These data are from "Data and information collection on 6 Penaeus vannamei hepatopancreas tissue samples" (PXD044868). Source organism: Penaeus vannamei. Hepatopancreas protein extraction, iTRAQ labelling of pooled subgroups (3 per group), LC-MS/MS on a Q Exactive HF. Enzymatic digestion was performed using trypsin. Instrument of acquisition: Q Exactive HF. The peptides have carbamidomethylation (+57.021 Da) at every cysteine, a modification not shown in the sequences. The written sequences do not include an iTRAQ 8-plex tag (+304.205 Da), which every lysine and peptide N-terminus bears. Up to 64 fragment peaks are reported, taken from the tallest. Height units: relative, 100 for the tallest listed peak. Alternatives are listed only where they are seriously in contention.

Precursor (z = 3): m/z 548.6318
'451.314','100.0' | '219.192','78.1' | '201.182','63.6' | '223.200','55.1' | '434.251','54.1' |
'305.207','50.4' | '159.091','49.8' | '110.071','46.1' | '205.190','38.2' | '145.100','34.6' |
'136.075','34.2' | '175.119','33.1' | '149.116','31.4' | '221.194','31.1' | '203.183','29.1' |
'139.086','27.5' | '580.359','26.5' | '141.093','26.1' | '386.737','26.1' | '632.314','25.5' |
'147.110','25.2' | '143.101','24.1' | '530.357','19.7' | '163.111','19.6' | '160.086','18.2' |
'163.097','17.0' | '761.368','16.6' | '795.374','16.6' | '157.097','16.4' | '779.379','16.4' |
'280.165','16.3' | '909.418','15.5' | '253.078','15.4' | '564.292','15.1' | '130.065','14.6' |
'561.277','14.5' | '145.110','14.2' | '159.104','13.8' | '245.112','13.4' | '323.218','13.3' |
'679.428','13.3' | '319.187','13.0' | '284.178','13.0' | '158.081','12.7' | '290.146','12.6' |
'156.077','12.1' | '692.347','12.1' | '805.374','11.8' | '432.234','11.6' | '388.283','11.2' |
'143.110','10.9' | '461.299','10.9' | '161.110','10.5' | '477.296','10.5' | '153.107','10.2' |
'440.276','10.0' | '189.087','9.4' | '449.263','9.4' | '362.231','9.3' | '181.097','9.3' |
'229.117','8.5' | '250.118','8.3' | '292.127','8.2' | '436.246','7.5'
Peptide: GSDQSWVEK 0.99
Monoisotopic mass: 1642.8776 Da; Precursor error: -2.5 ppm; Bonds covered: 8 of 8; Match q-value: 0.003; Taxon: Penaeus vannamei; Measured neutral mass: 1642.874 Da
Ion assignments: 159.091 is imm(W); 362.231 is b1; 449.263 is b2; 451.314 is y1; 564.292 is b3; 580.359 is y2; 679.428 is y3; 692.347 is b4; 761.368 is b5-18; 779.379 is b5